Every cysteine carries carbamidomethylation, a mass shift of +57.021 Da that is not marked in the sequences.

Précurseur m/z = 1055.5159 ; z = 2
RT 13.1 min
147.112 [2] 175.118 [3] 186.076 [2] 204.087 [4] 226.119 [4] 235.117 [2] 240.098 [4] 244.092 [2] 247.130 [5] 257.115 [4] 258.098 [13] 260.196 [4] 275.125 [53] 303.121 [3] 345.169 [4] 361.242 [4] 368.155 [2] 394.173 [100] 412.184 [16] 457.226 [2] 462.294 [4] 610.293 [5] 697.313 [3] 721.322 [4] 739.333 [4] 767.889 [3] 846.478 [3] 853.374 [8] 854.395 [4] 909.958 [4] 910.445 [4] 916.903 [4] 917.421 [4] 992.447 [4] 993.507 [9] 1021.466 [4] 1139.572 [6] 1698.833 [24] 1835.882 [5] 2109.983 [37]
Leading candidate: HHHPQQQQQDQQQTTIK, firm
Mods: none
Molecular formula: C87H136N32O30
Calculated monoisotopic mass: 2109.0100 Da
Mass error: +3.4 ppm
Intensity explained: 65%
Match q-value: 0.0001
Taxon: Schistosoma mansoni
Observed mass: 2109.017 Da
Residues whose order the peaks leave open: P4-Q8, Q9-D10
Peak annotations: 147.112 y1, 226.119 PQ internal, 235.117 HP internal, 244.092 QD internal, 247.130 a2, 257.115 b2-H2O, 260.196 y2, 275.125 b2, 361.242 y3, 394.173 b3-H2O, 412.184 b3, 462.294 y4, 610.293 PQQQQ internal, 846.478 y7, 916.903 b15-H2O^2+, 1021.466 b8, 1698.833 y14, 1835.882 y15

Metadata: Species: Schistosoma mansoni. Recorded for this sample: material: male head; time: adult, 45 days after mouse infection; sex: male. The digest was prepared with trypsin.